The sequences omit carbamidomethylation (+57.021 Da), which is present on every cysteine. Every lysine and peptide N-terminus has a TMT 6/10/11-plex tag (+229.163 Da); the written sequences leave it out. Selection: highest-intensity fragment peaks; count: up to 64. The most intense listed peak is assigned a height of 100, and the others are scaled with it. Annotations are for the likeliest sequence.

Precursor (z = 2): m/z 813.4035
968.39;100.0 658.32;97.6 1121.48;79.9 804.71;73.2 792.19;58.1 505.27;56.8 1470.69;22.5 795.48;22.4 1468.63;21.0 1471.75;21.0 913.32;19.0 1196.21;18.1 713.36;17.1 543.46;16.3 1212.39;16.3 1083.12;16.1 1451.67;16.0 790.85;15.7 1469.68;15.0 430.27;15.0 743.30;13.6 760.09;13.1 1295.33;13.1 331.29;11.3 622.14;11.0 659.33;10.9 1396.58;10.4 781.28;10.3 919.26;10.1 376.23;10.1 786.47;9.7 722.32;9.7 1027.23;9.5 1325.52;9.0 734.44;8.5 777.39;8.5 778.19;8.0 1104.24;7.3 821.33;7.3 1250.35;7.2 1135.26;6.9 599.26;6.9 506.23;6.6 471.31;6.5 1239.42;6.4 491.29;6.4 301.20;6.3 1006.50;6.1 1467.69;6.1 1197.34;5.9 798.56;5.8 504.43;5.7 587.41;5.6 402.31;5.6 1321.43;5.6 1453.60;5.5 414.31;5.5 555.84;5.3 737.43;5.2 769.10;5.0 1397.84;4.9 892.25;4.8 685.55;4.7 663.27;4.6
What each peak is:
331.29  b(1)
402.31  a(2)
430.27  b(2)
505.27  y(4)
506.23  y(4) 13C
543.46  b(3)
658.32  b(4)
659.33  b(4) 13C
777.39  a(5)
804.71  precursor-H2O++
821.33  y(7)
919.26  b(6)
968.39  y(8)
1006.50  b(7)
1121.48  b(8)
1295.33  y(11)
1451.67  b(11)
Proposed sequence: TVLDFNSDSNER
How sure: secure
PTMs: only the fixed ones; Precursor mass error: +1.8 ppm; Intensity explained: 51%; Backbone bonds with an ion: 9 of 11; Source protein: Thrombospondin type-1 domain-containing protein 7B (THSD7B, Q9C0I4); Species: Homo sapiens; Precursor neutral mass: 1624.792 Da

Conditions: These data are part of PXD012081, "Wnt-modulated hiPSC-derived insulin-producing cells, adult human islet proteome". The biological source of the sample is Homo sapiens. Experimental condition: run type: fraction series; material: hiPSC-derived pancreatic endocrine cells and adult pancreatic islets (mixed in TMT pool); extract: basic pH reversed-phase peptide fraction. The protein sample was treated with trypsin for digestion. For these measurements the instrument was Orbitrap Fusion and fragmentation was done by CID. Fragment tolerance: 0.5 m/z.